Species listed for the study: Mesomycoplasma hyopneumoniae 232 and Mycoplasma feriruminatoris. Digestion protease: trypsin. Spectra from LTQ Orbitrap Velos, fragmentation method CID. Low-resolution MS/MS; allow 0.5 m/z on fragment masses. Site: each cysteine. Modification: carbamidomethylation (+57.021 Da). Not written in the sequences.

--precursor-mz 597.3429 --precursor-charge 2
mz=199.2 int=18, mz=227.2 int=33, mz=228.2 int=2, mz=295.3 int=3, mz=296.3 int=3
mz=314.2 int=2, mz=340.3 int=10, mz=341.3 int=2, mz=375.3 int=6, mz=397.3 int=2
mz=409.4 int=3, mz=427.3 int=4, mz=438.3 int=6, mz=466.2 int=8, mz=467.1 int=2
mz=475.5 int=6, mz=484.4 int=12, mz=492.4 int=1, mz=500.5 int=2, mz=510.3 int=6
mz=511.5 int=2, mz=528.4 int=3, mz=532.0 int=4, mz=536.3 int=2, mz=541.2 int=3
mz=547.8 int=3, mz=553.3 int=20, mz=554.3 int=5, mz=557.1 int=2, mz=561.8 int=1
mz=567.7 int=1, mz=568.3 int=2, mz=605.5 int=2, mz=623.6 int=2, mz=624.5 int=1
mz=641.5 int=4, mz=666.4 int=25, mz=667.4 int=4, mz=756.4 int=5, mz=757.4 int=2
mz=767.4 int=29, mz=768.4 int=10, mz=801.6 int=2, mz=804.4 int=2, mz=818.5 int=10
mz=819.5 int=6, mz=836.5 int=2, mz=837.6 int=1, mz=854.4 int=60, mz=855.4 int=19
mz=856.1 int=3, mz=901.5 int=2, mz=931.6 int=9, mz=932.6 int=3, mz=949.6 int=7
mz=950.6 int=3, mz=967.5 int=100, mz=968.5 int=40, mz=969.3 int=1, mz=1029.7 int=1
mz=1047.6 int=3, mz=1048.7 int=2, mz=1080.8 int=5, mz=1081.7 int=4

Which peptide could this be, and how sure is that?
{"ILLSTIDYQK": 0.99}

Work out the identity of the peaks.
967.5 y8, 854.4 y7, 968.5 y8 iso1, 227.2 b2, 767.4 y6, 666.4 y5, 553.3 y4, 855.4 y7 iso1, 199.2 a2, 484.4 y8++, 768.4 y6 iso1, 340.3 b3, 949.6 y8-H2O, 510.3 b5-H2O, 438.3 y3, 756.4 b7, 554.3 y4 iso1, 427.3 b4, 641.5 b6, 667.4 y5 iso1, 1047.6 b9, 528.4 b5, 409.4 b4-H2O, 950.6 y8-H2O iso1, 1048.7 b9 iso1, 757.4 b7 iso1, 511.5 b5-H2O iso1, 836.5 y7-H2O

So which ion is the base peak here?
m/z 967.5 is due to y8, that is, the last 8 residues (LSTIDYQK), charge 1+.

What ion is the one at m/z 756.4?
The peak at m/z 756.4 comes from b7, that is, the first 7 residues (ILLSTID), charge 1+.